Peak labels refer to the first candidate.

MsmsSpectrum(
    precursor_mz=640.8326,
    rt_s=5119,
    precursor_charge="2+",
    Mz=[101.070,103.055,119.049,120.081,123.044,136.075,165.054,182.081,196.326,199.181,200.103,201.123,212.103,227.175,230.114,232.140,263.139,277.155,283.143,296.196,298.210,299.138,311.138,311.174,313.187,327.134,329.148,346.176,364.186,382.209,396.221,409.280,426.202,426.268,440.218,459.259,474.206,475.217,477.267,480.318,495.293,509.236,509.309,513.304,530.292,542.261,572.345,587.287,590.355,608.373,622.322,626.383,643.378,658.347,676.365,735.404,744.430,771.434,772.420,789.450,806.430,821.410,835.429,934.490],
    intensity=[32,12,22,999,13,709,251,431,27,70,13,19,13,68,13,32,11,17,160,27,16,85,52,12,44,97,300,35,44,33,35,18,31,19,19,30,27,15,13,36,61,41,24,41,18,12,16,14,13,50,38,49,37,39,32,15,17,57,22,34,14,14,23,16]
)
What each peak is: y1 182.081, y2 329.148, b2 227.175, b3 298.210, b4 426.268, b6 626.383, b7 789.450, y2-H2O 311.138, b5-H2O 509.309, b6-H2O 608.373, b7-H2O 771.434, b7-NH3 772.420, b8-H2O 934.490, a2 199.181, int. AQ 200.103, int. TV 201.123, int. QT-H2O 212.103, int. QT 230.114, int. VY 263.139, int. YY-CO 299.138, int. LAQ 313.187, int. YY 327.134, int. TVY-H2O 346.176, int. TVY 364.186, int. VYY 426.202, imm. Q 101.070, imm. F 120.081, imm. Y 136.075
Putative IDs:
1) ILAQTVYYFY (confident, 99%)
Modified residues: none
Intensity explained: 73%
Cleavages seen: 7 of 9
Source protein: Threonine synthase (SMACR_08873, A0A8S8ZFR0)
Measured neutral mass: 1279.651 Da
Residues whose order the peaks leave open: T5-V6

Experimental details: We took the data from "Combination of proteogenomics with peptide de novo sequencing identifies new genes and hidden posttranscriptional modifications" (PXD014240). Sample source (organism): Sordaria macrospora. Experimental condition: strain: R19027 (wild type); genotype: wild type; genome: PRJNA391581; material: mycelium; time: 7 days; medium: BMM liquid medium; method: trypsin digestion, pH 8. Protease for the digest: trypsin.